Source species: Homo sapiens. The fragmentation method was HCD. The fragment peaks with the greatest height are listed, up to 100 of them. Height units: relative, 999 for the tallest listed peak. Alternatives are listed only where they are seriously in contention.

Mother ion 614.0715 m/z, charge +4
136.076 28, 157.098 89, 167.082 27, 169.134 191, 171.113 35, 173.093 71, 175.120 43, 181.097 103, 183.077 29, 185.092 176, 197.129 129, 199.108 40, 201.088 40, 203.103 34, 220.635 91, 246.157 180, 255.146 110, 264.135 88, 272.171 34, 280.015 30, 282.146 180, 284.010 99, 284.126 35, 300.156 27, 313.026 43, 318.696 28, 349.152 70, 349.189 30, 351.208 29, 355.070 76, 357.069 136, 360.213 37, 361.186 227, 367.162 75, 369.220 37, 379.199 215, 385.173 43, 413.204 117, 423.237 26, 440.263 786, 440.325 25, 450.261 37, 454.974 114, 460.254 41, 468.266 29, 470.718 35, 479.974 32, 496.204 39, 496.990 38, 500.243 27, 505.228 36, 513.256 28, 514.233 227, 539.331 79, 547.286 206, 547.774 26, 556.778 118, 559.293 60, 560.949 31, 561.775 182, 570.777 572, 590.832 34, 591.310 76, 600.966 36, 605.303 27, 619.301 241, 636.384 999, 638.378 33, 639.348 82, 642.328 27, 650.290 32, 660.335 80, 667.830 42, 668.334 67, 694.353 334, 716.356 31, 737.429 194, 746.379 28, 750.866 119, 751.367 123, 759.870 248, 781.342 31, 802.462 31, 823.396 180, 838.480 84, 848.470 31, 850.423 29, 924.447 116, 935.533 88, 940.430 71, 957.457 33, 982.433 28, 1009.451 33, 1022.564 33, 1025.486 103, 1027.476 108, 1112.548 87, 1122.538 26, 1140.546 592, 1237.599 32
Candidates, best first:
#1 SPYSRPHDSLPPPSPTTPVPAPR [99%]
Modified residues: none | Molecular formula: C110H169N31O33 | Error: +2.8 ppm | Protein: Docking protein 2 (DOK2, O60496) | Organism: Homo sapiens | Precursor neutral mass: 2452.257 Da | Order not shown by the fragments: S1-P2, Y3-H7, P20-A21
Marked peaks: {"136.076": "imm(Y)", "157.098": "a2+", "167.082": "b2-H2O+", "169.134": "int(PV-CO)", "171.113": "int(PT-CO)", "175.120": "y1+", "181.097": "int(PT-H2O)", "185.092": "b2+", "197.129": "int(PV)", "199.108": "int(PT)", "203.103": "int(TT)", "220.635": "y4++", "255.146": "y2-NH3+", "264.135": "int(PPS-H2O)", "272.171": "y2+", "282.146": "int(PPS)", "300.156": "int(PTT)", "318.696": "y6++", "360.213": "y7-H2O++", "369.220": "y7++", "379.199": "int(PPPS)", "413.204": "b7++", "423.237": "y4-NH3+", "440.263": "y4+", "468.266": "y9++", "470.718": "b8++", "505.228": "b9-H2O++", "514.233": "b9++", "539.331": "y5+", "561.775": "b10-H2O++", "570.777": "b10++", "619.301": "b11++", "636.384": "y6+", "667.830": "b12++", "668.334": "b12++ 13C", "716.356": "b13++", "737.429": "y7+", "750.866": "b14-H2O++", "751.367": "b14-H2O++ 13C", "759.870": "b14++", "838.480": "y8+", "935.533": "y9+", "940.430": "b8+", "1009.451": "b9-H2O+", "1022.564": "y10+", "1112.548": "a10+", "1122.538": "b10-H2O+", "1140.546": "b10+", "1237.599": "b11+"}